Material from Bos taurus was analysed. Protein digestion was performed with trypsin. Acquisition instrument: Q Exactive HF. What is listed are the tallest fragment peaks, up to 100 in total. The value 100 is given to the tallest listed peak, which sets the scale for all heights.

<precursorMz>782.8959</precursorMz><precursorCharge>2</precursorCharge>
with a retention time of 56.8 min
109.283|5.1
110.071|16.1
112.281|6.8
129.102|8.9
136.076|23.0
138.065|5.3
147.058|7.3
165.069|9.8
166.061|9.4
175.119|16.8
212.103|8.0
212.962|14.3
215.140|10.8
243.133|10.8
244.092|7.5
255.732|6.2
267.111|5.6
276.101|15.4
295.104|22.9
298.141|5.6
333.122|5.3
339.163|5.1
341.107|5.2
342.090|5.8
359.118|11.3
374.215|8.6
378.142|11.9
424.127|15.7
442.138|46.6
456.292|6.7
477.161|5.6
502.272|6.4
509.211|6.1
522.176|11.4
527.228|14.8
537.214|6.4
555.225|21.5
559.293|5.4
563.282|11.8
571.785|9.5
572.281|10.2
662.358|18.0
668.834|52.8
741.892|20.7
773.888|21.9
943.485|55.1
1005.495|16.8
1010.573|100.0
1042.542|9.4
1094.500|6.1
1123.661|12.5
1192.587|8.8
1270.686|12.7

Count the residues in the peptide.
Its length is 13 residues.

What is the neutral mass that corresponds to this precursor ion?
With 1.00728 as the proton mass, (m/z − 1.00728) × 2 = 1563.777 Da.

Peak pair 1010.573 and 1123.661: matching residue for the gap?
The gap equals 113.088 and corresponds to leucine or isoleucine (L/I), which has a residue mass of 113.084.

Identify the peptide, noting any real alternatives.
  [Formyl]-HEM[Oxidation]LPANLIQAQR [good]

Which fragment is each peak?
1010.573: y9 | 442.138: b3 | 295.104: b2 | 773.888: p-H2O++ | 555.225: b4 | 175.119: y1 | 110.071: imm(H) | 424.127: b3-H2O | 527.228: a4 | 1270.686: y11 | 1123.661: y10 | 378.142: b3-CH4SO | 166.061: b1 | 374.215: y3 | 502.272: y4 | 537.214: b4-H2O | 267.111: a2 | 138.065: a1

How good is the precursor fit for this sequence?
That is an error of -3.5 ppm, since the calculated m/z is 782.8987.

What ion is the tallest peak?
m/z 1010.573 represents y9, namely the last 9 residues (PANLIQAQR), charge 1+.

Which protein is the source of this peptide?
6-phosphogluconate dehydrogenase, decarboxylating (PGD, A0A3S5ZPM3), residues 511 to 523; number of other genes with the same peptide: 1.